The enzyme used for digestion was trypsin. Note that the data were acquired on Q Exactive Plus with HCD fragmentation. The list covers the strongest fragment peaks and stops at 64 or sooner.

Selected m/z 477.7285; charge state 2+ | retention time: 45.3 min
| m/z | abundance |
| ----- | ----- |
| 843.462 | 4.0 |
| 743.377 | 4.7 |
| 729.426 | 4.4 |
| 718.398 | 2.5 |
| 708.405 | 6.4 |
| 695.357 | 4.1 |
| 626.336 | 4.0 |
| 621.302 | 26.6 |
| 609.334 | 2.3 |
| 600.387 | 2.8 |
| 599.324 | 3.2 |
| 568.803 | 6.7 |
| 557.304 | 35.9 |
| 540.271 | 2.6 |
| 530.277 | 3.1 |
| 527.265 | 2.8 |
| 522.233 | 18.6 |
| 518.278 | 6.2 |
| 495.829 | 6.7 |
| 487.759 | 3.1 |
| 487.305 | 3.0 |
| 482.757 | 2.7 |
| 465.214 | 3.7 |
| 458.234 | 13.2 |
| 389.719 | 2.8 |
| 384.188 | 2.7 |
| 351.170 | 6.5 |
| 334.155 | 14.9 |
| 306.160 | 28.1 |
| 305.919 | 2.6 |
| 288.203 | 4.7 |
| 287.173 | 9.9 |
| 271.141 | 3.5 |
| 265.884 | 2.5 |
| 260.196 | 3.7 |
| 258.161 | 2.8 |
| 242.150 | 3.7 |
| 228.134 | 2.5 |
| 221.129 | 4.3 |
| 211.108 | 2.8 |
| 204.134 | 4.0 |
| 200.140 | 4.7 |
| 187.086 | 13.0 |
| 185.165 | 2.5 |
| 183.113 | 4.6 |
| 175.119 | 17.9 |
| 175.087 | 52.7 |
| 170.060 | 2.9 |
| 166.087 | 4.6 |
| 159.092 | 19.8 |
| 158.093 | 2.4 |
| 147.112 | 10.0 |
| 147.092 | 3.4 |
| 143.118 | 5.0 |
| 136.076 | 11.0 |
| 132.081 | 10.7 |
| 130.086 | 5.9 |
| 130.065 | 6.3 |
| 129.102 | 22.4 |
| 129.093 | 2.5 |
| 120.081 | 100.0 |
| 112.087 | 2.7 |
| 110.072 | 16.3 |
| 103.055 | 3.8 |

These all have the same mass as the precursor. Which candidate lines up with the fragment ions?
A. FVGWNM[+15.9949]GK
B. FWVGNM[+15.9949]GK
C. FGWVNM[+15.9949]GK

The answer is B, FWVGNM[+15.9949]GK. Matches (b and y ions) = 4 for A, 7 for B and 4 for C.

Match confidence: confident
Labelled peaks: imm(F) = 120.081, y1-H2O+ = 129.102, y1-NH3+ = 130.086, y1+ = 147.112, imm(W) = 159.092, y2+ = 204.134, VGN internal = 271.141, y3-CH4SO+ = 287.173, a2+ = 306.160, b2+ = 334.155, y3+ = 351.170, y5-CH4SO+ = 458.234, y4+ = 465.214, y5+ = 522.233, y6-CH4SO+ = 557.304, y6+ = 621.302